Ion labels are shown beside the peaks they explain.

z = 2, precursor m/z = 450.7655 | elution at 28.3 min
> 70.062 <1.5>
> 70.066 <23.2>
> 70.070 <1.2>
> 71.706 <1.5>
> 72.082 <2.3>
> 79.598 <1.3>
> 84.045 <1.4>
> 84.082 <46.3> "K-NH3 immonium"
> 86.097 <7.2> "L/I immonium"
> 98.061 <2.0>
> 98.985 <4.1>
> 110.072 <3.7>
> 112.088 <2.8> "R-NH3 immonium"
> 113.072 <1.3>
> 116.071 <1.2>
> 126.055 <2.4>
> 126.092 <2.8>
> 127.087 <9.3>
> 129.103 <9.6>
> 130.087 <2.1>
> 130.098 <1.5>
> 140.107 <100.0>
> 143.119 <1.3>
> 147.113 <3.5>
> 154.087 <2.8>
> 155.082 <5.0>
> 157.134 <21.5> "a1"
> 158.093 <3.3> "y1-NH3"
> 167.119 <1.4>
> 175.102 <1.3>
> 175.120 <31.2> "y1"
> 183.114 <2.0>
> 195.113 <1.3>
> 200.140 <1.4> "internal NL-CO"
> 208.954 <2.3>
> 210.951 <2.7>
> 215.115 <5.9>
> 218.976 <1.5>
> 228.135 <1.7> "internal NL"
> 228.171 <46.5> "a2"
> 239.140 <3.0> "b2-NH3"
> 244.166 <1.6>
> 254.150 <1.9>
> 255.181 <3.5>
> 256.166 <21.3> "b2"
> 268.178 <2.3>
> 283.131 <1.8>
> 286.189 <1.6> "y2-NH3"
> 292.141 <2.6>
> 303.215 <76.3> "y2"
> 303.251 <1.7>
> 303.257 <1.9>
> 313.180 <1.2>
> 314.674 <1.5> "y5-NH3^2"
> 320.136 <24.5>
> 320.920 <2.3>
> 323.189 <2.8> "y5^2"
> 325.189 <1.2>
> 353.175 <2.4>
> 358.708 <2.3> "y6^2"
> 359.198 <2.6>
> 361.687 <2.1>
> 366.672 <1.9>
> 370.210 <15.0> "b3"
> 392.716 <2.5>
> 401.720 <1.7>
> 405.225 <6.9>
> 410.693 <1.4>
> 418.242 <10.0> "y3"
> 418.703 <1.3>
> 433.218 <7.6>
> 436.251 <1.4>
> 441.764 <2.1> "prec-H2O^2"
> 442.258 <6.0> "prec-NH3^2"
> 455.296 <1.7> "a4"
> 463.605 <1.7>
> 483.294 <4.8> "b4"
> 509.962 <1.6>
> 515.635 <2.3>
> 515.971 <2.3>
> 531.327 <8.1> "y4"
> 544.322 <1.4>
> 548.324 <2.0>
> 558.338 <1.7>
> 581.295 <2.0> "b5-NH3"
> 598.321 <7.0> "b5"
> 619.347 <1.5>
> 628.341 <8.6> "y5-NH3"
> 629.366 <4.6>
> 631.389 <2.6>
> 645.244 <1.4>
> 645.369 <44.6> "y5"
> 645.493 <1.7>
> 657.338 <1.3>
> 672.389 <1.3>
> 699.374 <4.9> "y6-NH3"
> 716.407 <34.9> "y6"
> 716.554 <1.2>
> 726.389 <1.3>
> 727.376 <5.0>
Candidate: K(prop)ANLDKR
Confidence in the match: highly likely
Runners-up: (prop)-KANLDKR (less likely)
Elemental formula: C38H69N13O12
Calculated mass: 899.5189 Da
Explained intensity: 57%
Backbone bonds with an ion: 6 of 6
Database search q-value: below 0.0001
Neutral mass: 899.516 Da
Residues the ladder does not order: none

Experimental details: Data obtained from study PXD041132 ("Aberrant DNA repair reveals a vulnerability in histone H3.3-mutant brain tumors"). Sample organism: Homo sapiens. Sample conditions: strain: U2OS; material: cells (histone gel bands from total extract). Digest: trypsin. The peptide ions were fragmented by HCD; the mass spectrometer was Q Exactive HF.